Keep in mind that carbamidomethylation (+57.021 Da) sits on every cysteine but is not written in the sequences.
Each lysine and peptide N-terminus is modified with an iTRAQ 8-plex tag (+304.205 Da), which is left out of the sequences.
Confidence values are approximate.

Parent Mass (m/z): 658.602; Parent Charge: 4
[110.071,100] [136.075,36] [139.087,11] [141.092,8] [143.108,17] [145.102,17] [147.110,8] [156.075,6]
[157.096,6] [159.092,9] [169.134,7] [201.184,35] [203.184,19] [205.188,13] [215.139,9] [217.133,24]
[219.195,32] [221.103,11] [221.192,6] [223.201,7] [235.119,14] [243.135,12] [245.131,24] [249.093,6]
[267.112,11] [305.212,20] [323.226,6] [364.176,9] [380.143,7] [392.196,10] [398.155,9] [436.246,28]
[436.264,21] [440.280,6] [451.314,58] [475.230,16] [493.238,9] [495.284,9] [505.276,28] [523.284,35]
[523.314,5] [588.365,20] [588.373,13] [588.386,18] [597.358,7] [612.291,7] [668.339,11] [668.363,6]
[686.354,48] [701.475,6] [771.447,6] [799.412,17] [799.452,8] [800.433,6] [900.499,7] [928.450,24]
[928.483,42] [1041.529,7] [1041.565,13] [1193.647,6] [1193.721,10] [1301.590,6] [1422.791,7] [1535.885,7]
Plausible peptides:
- MSYLELMEHPFFTLHK	confident, 99%
Modified residues: only the fixed ones | Elemental formula: C109[13C]14H187N27[15N]2O30S2 | Matched intensity: 54% | Cleavages seen: 10 of 15 | Source protein: mitogen-activated protein kinase kinase (MAP2K3, A0ABI7ZGZ6) | Location: 314-329 | Precursor neutral mass: 2630.379 Da | Order taken from the database: M7-H9, P10-T13
Annotation: imm(H) (110.071) | imm(Y) (136.075) | int. TL (215.139) | int. HP (235.119) | int. LE (243.135) | int. LM (245.131) | int. EH (267.112) | tag ion (305.212) | int. PFF (392.196) | b1 (436.246) | y1 (451.314) | a2 (495.284) | b2-H2O (505.276) | b2 (523.284) | y2 (588.373) | y7^2+ (597.358) | b3-H2O (668.339) | b3 (686.354) | y3 (701.475) | a4 (771.447) | b4 (799.452) | b5 (928.483) | b6 (1041.565) | y7 (1193.721)

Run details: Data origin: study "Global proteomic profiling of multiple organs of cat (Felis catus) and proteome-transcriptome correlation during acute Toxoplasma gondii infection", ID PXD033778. Sample: Felis catus. Sample details: time: 7 days post-infection. enzyme=trypsin. The mass spectrometer used for acquisition was TripleTOF 5600.